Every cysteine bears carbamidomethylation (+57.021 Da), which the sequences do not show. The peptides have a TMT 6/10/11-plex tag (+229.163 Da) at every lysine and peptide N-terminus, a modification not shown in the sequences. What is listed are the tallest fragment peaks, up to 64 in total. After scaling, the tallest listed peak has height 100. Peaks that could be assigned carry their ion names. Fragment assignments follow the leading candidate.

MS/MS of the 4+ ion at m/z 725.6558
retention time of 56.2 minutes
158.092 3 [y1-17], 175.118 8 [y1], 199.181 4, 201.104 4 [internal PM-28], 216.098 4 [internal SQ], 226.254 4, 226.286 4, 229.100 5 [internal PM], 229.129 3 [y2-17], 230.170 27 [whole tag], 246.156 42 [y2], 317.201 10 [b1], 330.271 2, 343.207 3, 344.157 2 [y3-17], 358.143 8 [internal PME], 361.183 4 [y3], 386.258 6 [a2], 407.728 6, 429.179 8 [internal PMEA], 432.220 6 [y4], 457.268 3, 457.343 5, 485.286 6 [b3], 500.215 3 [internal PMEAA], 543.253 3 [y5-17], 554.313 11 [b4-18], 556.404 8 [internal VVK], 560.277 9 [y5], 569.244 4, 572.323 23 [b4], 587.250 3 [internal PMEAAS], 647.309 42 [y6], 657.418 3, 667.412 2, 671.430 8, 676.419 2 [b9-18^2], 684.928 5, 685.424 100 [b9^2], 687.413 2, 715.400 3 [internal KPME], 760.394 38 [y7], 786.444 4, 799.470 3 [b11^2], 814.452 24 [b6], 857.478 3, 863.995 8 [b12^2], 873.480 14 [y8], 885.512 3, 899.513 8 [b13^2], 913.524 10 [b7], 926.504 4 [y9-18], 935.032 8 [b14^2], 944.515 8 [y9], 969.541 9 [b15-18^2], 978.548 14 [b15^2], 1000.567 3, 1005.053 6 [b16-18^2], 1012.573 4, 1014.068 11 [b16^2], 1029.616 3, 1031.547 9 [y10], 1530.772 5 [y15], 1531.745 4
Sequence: SPASIEVVKPMEAASAILSQADAR
Assignment confidence: 99%
Competing matches: none
Modifications: only the fixed ones
Theoretical neutral mass: 2898.5890 Da
Precursor error: +1.7 ppm
Matched intensity: 87%
Cleavages seen: 19 of 23
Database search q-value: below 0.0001
Protein match: Guanine nucleotide-binding protein-like 3 (GNL3, Q9BVP2)
Species: Homo sapiens
Precursor neutral mass: 2898.594 Da
Residues whose order the peaks leave open: P2-A3, I5-E6, V8-K9, P10-M11

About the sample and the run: Sample origin: Homo sapiens. The sample: strain: SaOS-2; material: osteosarcoma cells; tmt mix: MST4 overexpression and empty vector control, three replicates each. Peptides were produced with trypsin as the protease. Spectra were recorded on Orbitrap Fusion using HCD fragmentation.